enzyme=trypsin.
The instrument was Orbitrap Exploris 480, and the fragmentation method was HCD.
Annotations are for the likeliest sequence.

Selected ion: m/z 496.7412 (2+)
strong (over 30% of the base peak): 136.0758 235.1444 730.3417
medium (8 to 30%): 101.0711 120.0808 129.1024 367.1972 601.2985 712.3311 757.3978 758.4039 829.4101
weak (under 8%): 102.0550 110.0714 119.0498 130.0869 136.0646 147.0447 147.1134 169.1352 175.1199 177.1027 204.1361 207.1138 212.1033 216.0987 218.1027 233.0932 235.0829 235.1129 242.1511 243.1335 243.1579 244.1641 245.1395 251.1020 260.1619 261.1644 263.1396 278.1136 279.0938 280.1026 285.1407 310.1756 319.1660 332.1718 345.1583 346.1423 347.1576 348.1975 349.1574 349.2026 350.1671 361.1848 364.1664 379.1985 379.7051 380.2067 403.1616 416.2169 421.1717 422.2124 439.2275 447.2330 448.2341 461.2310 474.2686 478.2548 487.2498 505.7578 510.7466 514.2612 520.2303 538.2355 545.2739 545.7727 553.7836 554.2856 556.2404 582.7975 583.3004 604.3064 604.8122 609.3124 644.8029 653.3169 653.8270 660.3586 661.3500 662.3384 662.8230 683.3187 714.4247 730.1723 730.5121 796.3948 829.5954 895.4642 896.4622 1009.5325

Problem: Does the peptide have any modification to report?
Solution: Nope.

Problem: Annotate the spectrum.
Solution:
y1 147.1134
y2 310.1756
y3 367.1972
y4 514.2612
y5 601.2985
y6 730.3417
y7 829.4101
b2 263.1396
y1-H2O 129.1024
y1-NH3 130.0869
y3-NH3 350.1671
y6-H2O 712.3311
a2 235.1444
internal ESFG 421.1717
imm(E) 102.0550
imm(F) 120.0808
imm(Y) 136.0758

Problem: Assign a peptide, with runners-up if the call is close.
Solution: YVESFGYK (very strong)